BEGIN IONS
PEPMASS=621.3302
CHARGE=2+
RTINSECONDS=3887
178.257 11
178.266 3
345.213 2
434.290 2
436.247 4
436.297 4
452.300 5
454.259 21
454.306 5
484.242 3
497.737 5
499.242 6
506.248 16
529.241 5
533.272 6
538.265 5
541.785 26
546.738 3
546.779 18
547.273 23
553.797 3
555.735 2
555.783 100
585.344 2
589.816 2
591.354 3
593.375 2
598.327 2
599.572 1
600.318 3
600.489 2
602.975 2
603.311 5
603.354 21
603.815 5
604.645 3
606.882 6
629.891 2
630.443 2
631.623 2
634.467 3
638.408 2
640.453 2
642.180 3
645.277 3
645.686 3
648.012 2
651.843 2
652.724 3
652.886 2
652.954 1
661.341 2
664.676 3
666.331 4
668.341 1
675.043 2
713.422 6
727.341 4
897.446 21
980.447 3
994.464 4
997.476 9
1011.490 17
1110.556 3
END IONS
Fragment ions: 345.213 is y3, 497.737 is b9-NH3(2+), 506.248 is b9(2+), 529.241 is b4, 546.779 is b10-H2O(2+), 547.273 is b10-NH3(2+), 555.783 is b10(2+), 713.422 is y7, 727.341 is b6, 897.446 is b8, 994.464 is b9-NH3, 1011.490 is b9, 1110.556 is b10
Putative peptide: YIHDPTGLNVL - 0.99
Elemental formula: C57H88N14O17
Theoretical neutral mass: 1240.6452 Da
Share of listed intensity explained: 50%
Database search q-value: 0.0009
Organism: Homo sapiens
Precursor neutral mass: 1240.646 Da

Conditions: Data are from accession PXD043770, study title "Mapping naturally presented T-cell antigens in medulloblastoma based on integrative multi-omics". Sample organism: Homo sapiens. Sample details: material: brain tumor tissue; clinical group: medulloblastoma; extract: HLA class I immunoprecipitation (W6/32). No protease was added before measurement. For these measurements the instrument was Orbitrap Fusion Lumos and fragmentation was done by CID.